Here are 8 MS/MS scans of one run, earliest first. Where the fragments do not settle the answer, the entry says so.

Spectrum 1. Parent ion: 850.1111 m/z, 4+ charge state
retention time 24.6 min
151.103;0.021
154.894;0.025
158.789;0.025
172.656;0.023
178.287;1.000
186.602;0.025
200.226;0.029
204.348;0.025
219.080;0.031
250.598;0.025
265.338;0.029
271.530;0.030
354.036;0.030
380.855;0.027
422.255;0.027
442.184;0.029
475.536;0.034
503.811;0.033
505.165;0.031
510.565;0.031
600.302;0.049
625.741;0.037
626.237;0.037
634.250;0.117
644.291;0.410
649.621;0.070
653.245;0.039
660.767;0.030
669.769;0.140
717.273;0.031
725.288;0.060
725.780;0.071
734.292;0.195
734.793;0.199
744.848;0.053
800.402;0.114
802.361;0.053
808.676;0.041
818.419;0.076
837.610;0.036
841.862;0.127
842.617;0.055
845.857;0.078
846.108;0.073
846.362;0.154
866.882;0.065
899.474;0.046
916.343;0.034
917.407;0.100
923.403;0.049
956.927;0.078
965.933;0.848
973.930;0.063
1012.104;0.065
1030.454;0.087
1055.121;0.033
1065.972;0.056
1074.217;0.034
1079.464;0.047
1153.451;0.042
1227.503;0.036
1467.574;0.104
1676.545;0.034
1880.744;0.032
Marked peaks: y7 800.402; y8 +V 899.474; y10 2+ +YH 600.302; y13 2+ +SSD 744.848; y14 2+ +D 802.361; y15 2+ +E 866.882; y16 2+ +T 917.407; y17 2+ +P 965.933; y17 3+ 644.291; y18 2+ +E 1030.454; y19 2+ +A 1065.972; b2 +M[Oxidation]A 219.080; b9 1153.451; b10 2+ +N 634.250; b11 2+ +A 669.769; b12 +E 1467.574; b12 2+ 734.292; y17-H2O 2+ 956.927; b10-NH3 2+ 625.741; b11-H2O 2+ 660.767; b12-H2O 2+ 725.288; b12-NH3 2+ 725.780; precursor-NH3 4+ 845.857; b12 2+ isotope 734.793; precursor-NH3 4+ isotope 846.108; precursor-NH3 4+ 2nd isotope 846.362
Interpretation: M[Oxidation]AEENKW[Dioxidation]TDNAEPTEDSSDYHVTTSQHAR - less likely, 35%; alternatively another sequence or form - more likely than not, 65%

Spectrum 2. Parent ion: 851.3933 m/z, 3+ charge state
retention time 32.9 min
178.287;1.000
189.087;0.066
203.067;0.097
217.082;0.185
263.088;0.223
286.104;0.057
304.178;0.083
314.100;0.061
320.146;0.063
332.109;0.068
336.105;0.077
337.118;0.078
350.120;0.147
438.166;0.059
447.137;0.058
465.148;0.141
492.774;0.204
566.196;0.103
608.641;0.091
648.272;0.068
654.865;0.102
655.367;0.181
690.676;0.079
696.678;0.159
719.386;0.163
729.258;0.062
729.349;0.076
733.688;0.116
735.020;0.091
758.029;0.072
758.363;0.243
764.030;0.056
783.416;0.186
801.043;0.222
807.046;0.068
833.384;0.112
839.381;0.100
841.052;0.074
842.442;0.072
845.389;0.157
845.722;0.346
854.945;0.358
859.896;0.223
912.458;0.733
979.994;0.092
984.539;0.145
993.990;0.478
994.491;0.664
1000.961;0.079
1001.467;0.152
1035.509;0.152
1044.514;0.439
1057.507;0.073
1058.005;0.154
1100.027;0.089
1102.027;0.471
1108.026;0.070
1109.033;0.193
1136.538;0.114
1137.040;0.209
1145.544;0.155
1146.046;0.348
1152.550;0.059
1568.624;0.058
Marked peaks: no assignments
Interpretation: no reliable match

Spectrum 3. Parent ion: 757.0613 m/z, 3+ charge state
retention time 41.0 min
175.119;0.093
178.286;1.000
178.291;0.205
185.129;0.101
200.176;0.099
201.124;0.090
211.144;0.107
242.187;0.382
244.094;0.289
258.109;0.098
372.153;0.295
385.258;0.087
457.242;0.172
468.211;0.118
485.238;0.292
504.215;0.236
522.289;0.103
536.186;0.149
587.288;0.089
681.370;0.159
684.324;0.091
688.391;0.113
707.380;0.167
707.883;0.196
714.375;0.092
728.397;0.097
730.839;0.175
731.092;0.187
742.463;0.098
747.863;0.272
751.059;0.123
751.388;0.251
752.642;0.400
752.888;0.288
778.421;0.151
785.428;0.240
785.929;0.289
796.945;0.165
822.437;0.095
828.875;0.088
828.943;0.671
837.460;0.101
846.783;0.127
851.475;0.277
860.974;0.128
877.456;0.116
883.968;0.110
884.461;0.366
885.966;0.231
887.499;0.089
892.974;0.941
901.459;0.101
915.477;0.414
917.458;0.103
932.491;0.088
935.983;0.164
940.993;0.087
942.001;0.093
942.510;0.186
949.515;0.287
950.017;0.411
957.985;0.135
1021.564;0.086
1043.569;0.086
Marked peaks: no assignments
Interpretation: no reliable match

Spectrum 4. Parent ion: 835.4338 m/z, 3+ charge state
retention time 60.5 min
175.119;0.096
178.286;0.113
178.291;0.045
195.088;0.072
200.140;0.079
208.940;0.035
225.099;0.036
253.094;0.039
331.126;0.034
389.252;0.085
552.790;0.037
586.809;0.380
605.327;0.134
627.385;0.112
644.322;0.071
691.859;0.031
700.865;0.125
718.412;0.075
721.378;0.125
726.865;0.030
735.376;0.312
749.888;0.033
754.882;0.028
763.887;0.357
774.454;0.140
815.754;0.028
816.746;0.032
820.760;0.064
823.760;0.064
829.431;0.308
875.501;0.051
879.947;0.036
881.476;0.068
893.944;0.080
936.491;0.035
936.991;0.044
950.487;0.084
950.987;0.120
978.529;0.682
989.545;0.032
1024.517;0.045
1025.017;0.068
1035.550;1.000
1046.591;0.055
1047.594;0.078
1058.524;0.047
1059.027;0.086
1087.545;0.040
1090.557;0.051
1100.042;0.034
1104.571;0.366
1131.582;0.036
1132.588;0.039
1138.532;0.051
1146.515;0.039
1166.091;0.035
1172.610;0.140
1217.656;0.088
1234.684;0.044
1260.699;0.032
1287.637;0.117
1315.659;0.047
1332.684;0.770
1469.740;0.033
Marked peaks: y1 +R 175.119; y3 +TL 389.252; y5 +SE 605.327; y6 +I 718.412; y7 +Y 881.476; y8 +P 978.529; y9 +G 1035.550; y10 +H 1172.610; y10 2+ 586.809; y11 +D 1287.637; y11 2+ 644.322; y12 2+ +L 700.865; b5 627.385; b6 +F 774.454; b7 +T 875.501; b8 +N 989.545; b9 +D 1104.571; b9 2+ 552.790; b10 +L 1217.656; b11 +D 1332.684; b12 +H 1469.740; b12 2+ 735.376; b13 2+ +G 763.887; b15 2+ +PY 893.944; b16 2+ +I 950.487; b18 2+ +SE 1058.524; y12-H2O 2+ 691.859; y20-NH3 2+ 1166.091; b9-NH3 1087.545; b11-NH3 1315.659; b12-NH3 2+ 726.865; b13-H2O 2+ 754.882; b19-H2O 2+ 1100.042; precursor-H2O 3+ 829.431; int. HG 195.088; int. DH-CO 225.099; int. DH 253.094; int. TND 331.126; b16 2+ isotope 950.987; b18 2+ isotope 1059.027
Interpretation: RIE[Methyl]TLFTNDLDHGPYISETLR - about even, 55%; alternatively R[Methyl]IETLFTNDLDHGPYISETLR - less likely, 30%; alternatively another sequence or form - less likely, 15%
These differ only in where the modification sits.

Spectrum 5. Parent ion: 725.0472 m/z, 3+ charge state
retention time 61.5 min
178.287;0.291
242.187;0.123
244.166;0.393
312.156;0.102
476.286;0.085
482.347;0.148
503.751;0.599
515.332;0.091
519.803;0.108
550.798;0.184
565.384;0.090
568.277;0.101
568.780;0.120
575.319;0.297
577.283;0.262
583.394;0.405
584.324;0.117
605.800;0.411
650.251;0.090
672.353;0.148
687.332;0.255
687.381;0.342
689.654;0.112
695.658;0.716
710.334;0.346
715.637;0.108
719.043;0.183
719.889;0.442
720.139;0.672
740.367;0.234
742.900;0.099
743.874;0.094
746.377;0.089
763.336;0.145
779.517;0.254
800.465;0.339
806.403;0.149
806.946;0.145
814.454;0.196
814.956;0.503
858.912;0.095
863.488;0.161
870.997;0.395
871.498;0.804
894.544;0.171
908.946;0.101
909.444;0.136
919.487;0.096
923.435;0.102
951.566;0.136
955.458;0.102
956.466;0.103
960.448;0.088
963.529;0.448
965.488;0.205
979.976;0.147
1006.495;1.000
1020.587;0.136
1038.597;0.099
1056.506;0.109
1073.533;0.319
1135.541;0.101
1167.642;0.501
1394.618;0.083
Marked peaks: no assignments
Interpretation: no confident match

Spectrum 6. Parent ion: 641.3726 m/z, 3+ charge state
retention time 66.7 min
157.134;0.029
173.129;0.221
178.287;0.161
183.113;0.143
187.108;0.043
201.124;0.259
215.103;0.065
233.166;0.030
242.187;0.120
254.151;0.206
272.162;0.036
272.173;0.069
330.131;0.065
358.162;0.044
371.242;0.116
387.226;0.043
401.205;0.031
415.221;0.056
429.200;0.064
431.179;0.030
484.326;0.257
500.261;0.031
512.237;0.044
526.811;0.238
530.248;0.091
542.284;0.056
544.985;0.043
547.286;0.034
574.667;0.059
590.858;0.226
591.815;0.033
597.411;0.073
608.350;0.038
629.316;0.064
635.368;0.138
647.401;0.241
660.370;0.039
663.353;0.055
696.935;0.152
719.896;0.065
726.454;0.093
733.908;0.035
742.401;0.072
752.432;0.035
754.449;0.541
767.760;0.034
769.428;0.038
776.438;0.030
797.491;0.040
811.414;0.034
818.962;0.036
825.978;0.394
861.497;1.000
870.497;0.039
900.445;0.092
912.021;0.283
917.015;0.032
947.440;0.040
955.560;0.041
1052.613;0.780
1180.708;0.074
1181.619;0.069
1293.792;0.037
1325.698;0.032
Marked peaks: no assignments
Interpretation: unassigned

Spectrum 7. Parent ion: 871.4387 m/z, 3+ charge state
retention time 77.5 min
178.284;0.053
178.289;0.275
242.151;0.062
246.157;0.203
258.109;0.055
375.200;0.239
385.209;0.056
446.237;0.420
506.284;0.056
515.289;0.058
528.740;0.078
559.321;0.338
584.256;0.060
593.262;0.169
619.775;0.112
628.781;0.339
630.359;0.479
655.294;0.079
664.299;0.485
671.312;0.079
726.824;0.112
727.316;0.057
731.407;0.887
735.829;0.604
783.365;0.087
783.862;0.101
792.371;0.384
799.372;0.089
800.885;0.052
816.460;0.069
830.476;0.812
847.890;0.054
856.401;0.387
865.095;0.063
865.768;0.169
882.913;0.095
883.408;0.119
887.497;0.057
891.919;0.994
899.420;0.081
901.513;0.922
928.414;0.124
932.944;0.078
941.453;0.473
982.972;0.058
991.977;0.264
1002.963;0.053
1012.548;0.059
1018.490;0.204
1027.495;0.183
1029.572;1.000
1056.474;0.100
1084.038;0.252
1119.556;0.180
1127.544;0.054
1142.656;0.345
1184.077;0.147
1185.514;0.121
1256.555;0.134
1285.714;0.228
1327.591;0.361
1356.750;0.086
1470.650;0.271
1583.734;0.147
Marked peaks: y2 +GR[Methyl] 246.157; y3 +E 375.200; y4 +A 446.237; y5 +I 559.321; y6 +A 630.359; y7 +T 731.407; y8 +V 830.476; y9 +A 901.513; y10 +Q 1029.572; y10 2+ 515.289; y11 +L 1142.656; y12 +E[Methyl] 1285.714; y13 +A 1356.750; b5 671.312; b6 +Q 799.372; b7 +E 928.414; b8 +Q 1056.474; b8 2+ 528.740; b9 +E 1185.514; b9 2+ 593.262; b10 +A 1256.555; b10 2+ 628.781; b11 +A 1327.591; b11 2+ 664.299; b12 +E[Methyl] 1470.650; b12 2+ 735.829; b13 +L 1583.734; b13 2+ 792.371; b14 2+ +Q 856.401; b15 2+ +A 891.919; b16 2+ +V 941.453; b17 2+ +T 991.977; b18 2+ +A 1027.495; b19 2+ +I 1084.038; b20 2+ +A 1119.556; b21 2+ +E 1184.077; y10-NH3 1012.548; y10-H2O 2+ 506.284; b9-H2O 2+ 584.256; b10-H2O 2+ 619.775; b11-H2O 2+ 655.294; b12-H2O 2+ 726.824; b12-NH3 2+ 727.316; b13-H2O 2+ 783.365; b13-NH3 2+ 783.862; b14-NH3 2+ 847.890; b15-H2O 2+ 882.913; b15-NH3 2+ 883.408; b16-NH3 2+ 932.944; b17-H2O 2+ 982.972; b18-H2O 2+ 1018.490; precursor-NH3 3+ 865.768; int. LQ 242.151; int. QE 258.109; int. E[Methyl]LQ 385.209
Interpretation: ERQEQQEQEAAE[Methyl]LQAVTAIAEGR[Methyl] - about even, 55%; alternatively ERQEQQEQEAAE[Methyl]LQAVTAIAE[Methyl]GR - less likely, 30%
These differ only in where the modification sits.

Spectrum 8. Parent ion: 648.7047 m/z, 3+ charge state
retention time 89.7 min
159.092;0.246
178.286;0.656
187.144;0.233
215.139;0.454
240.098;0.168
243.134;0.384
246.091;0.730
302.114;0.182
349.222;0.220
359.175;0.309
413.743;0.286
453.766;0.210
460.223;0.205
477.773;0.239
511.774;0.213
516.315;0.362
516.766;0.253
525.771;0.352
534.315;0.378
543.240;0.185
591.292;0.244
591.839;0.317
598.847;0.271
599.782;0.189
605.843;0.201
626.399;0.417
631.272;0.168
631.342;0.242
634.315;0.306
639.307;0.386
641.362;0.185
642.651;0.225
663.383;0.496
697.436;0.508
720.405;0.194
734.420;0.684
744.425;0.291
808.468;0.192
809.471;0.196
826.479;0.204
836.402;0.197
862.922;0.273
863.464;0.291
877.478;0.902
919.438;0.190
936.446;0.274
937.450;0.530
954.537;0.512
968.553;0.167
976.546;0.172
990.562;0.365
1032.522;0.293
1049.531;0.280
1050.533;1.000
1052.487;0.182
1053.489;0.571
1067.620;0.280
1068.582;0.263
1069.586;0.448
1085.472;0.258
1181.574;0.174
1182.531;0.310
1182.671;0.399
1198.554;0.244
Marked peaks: no assignments
Interpretation: none found

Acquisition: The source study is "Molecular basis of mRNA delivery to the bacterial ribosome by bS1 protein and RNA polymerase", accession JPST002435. Sampled organism(s): Escherichia coli. Sample details: fraction: peptide SEC fraction 8. Proteins were cut into peptides with trypsin. The measurements used Orbitrap Fusion Lumos as the mass spectrometer and HCD for fragmentation.